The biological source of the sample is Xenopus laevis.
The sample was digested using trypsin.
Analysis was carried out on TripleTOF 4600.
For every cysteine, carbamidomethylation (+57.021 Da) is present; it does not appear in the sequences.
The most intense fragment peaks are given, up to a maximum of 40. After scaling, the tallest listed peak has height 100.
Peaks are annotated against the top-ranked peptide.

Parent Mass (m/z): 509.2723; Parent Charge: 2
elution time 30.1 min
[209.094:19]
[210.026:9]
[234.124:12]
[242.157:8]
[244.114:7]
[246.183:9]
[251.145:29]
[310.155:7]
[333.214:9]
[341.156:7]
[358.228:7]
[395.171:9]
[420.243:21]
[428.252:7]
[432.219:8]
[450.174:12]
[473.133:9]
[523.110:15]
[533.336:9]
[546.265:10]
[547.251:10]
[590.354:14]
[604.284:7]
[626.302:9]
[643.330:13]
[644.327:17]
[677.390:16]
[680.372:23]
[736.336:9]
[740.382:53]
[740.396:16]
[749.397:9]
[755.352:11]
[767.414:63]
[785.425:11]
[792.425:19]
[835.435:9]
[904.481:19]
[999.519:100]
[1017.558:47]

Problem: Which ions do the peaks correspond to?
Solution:
209.094 → b2-NH3
246.183 → y2
333.214 → y3
420.243 → y4
533.336 → y5
590.354 → y6
677.390 → y7
792.425 → y8

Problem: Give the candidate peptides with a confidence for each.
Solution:
* QPDSGISSVK | 90%

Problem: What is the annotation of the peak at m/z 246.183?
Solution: m/z: 246.183 | Ion: y2 | Description: the last 2 residues (VK), charge 1+